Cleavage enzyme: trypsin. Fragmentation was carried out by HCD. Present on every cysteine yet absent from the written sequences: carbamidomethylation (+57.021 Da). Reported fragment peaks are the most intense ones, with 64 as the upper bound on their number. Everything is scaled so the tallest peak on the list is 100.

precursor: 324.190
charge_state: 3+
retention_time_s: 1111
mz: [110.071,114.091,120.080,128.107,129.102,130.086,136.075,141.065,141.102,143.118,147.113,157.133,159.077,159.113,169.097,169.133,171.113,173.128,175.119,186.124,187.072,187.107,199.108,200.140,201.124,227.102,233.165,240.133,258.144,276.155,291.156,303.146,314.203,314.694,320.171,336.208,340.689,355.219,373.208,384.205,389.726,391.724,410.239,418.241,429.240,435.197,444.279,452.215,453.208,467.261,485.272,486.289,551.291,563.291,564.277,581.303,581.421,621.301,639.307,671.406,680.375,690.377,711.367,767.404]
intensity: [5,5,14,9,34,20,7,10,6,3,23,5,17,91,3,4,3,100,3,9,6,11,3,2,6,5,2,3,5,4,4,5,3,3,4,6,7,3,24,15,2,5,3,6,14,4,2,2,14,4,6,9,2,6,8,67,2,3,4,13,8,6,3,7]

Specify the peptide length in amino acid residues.
9 amino acid residues.

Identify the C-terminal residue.
K, that is, lysine.

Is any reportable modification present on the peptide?
No modification to report.

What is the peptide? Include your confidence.
LGEGKLPEK
Estimated confidence: 99%

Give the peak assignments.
{"129.102": "y1-H2O+", "130.086": "y1-NH3+", "143.118": "a2+", "147.113": "y1+", "171.113": "b2+", "187.107": "y3++", "258.144": "y2-H2O+", "276.155": "y2+", "336.208": "y6++", "373.208": "y3+", "391.724": "y7-H2O++", "429.240": "y8++", "467.261": "b5-H2O+", "485.272": "b5+", "486.289": "y4+", "671.406": "y6+"}
Apparently also in the isolation window: SISVYRDK [z=3] - b2+ 201.124, y3+ 418.241, y4+ 581.303, y5+ 680.375, y6+ 767.404